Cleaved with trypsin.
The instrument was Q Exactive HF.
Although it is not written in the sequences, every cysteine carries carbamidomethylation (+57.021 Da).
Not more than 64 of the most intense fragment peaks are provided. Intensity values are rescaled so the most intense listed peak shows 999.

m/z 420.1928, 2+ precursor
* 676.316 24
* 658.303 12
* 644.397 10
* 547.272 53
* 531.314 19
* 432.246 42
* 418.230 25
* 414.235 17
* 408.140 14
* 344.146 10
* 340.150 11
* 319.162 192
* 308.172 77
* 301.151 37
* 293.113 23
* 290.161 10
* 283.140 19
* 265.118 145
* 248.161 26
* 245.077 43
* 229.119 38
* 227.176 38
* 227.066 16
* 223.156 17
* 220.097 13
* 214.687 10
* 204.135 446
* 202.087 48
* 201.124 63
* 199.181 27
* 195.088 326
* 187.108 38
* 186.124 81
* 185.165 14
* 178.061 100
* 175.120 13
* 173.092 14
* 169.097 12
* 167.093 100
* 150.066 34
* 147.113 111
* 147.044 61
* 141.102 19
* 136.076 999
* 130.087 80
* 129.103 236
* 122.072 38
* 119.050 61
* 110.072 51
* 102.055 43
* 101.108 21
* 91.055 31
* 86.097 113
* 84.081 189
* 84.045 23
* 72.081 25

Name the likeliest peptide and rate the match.
YEDLDGK
Confidence in the match: 99%

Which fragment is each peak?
[(136.076, "imm. Y"), (204.135, "y2"), (129.103, "y1-18"), (319.162, "y3"), (84.081, "imm. K-17"), (265.118, "a2"), (86.097, "imm. L/I"), (147.113, "y1"), (186.124, "y2-18"), (130.087, "y1-17"), (201.124, "int DL-28"), (547.272, "y5"), (102.055, "imm. E"), (245.077, "int ED"), (432.246, "y4"), (187.108, "y2-17"), (229.119, "int DL"), (301.151, "y3-18"), (676.316, "y6"), (84.045, "imm. E-18"), (293.113, "b2"), (101.108, "imm. K"), (414.235, "y4-18"), (227.066, "int ED-18"), (408.140, "b3"), (658.303, "y6-18"), (344.146, "int DLD")]

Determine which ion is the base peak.
m/z 136.076: imm. Y, the immonium ion of tyrosine.

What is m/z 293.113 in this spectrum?
m/z 293.113 corresponds to b2, i.e. the first 2 residues (YE), charge 1+.